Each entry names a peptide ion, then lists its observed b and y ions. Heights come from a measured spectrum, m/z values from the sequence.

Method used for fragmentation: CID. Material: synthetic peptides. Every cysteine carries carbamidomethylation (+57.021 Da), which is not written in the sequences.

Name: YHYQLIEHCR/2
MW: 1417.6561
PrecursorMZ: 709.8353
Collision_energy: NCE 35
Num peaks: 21
301.130 679 b2
335.150 100 y2
414.213 20 y6^2
464.193 400 b3
472.209 390 y3
474.235 10 b7^2
542.764 40 b8^2
559.774 130 y8^2
592.251 150 b4
601.251 500 y4
622.779 20 b9^2
628.304 500 y9^2
705.336 30 b5
714.335 30 y5
818.420 290 b6
827.419 330 y6
947.462 170 b7
955.478 450 y7
1084.521 130 b8
1118.541 999 y8
1244.552 30 b9

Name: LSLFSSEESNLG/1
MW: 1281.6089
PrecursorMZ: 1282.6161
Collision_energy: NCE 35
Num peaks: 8
764.383 20 b7
822.348 20 y8
893.425 60 b8
969.416 30 y9
980.457 40 b9
1082.500 30 y10
1094.500 170 b10
1207.584 999 b11

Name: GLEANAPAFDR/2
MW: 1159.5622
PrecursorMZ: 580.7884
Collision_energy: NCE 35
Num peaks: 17
171.113 30 b2
290.146 70 y2
300.155 60 b3
371.193 90 b4
437.214 40 y3
485.235 90 b5
495.736 150 y9^2
508.251 20 y4
556.273 320 b6
605.304 999 y5
676.341 320 y6
724.362 20 b8
790.384 330 y7
861.421 220 y8
871.431 40 b9
986.458 20 b10
990.464 50 y9

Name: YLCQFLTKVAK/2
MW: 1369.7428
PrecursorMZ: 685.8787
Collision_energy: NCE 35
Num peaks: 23
218.150 112 y2
277.155 122 b2
317.218 122 y3
403.760 71 y7^2
437.185 224 b3
445.313 122 y4
527.773 41 b8^2
546.361 265 y5
547.805 999 y9^2
565.244 61 b4
577.307 20 b9^2
604.347 408 y10^2
612.826 82 b10^2
659.445 347 y6
712.312 122 b5
806.513 510 y7
825.396 112 b6
926.444 102 b7
934.572 398 y8
1054.539 92 b8
1094.603 632 y9
1153.607 387 b9
1224.645 377 b10

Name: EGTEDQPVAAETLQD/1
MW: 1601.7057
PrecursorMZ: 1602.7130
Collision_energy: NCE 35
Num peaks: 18
476.235 20 y4
660.247 20 b6
676.315 50 y6
747.352 120 y7
757.300 20 b7
856.368 160 b8
927.405 180 b9
943.473 659 y9
998.443 420 b10
1071.532 190 y10
1127.485 579 b11
1186.559 30 y11
1228.533 250 b12
1315.601 40 y12
1341.617 999 b13
1416.649 100 y13
1469.675 679 b14
1473.670 50 y14

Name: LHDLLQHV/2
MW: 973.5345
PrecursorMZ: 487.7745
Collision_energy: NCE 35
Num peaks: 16
240.134 20 b4^2
251.150 669 b2
255.145 210 y2
360.706 10 b6^2
366.177 210 b3
383.204 50 y3
429.235 649 b7^2
431.233 819 y7^2
479.261 270 b4
496.288 60 y4
592.345 110 b5
609.372 180 y5
720.404 230 b6
724.399 999 y6
857.463 30 b7
861.458 20 y7

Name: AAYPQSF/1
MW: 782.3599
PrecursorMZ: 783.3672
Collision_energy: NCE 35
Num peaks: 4
478.230 999 y4
531.256 60 b5
618.288 200 b6
641.293 260 y5

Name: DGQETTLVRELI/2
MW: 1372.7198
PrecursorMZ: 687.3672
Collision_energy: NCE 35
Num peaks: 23
245.186 50 y2
301.114 30 b3
371.745 20 y6^2
374.229 30 y3
430.157 50 b4
500.757 30 b9^2
530.330 599 y4
531.205 190 b5
537.314 20 y9^2
565.278 559 b10^2
601.343 60 y10^2
621.820 999 b11^2
629.398 300 y5
632.252 50 b6
742.482 120 y6
745.336 120 b7
843.530 160 y7
844.405 400 b8
944.578 120 y8
1000.506 140 b9
1073.620 90 y9
1129.548 340 b10
1242.632 60 b11

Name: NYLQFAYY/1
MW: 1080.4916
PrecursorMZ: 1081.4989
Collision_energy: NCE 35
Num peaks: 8
391.198 30 b3
519.256 60 b4
563.250 20 y4
666.325 130 b5
691.309 80 y5
737.362 380 b6
804.393 70 y6
900.425 999 b7

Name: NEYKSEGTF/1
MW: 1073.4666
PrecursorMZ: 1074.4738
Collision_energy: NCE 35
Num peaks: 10
407.156 629 b3
535.251 150 b4
540.230 50 y5
622.283 370 b5
668.325 430 y6
751.326 759 b6
808.347 250 b7
831.388 999 y7
909.395 599 b8
960.431 90 y8

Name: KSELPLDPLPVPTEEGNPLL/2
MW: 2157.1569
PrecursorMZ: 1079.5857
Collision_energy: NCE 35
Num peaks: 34
342.239 80 y3
456.282 10 y4
458.261 120 b4
513.303 30 y5
555.314 30 b5
642.346 60 y6
668.398 150 b6
758.917 10 b14^2
771.388 40 y7
783.425 789 b7
823.438 30 b15^2
851.949 30 b16^2
872.436 30 y8
880.477 50 b8
908.970 110 b17^2
957.496 220 b18^2
969.489 999 y9
993.562 619 b9
1014.038 739 b19^2
1068.557 20 y10
1090.614 20 b10
1165.610 490 y11
1189.683 979 b11
1278.694 30 y12
1286.735 20 b12
1375.747 759 y13
1387.783 50 b13
1490.774 140 y14
1516.826 60 b14
1645.868 60 b15
1700.911 250 y16
1702.890 40 b16
1813.995 10 y17
1816.933 250 b17

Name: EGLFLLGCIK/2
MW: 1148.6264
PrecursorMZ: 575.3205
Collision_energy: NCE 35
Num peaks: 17
187.071 20 b2
260.197 40 y2
300.155 70 b3
420.228 100 y3
425.746 50 y7^2
447.224 60 b4
477.249 999 y4
482.288 30 y8^2
560.308 130 b5
590.333 699 y5
673.392 200 b6
703.417 370 y6
730.413 40 b7
850.486 290 y7
890.444 20 b8
963.570 20 y8
1003.528 70 b9

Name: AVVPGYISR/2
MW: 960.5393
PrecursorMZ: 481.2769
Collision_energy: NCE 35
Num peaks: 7
171.113 140 b2
270.181 300 b3
346.690 460 y6^2
396.224 430 y7^2
595.320 20 y5
692.373 999 y6
791.441 100 y7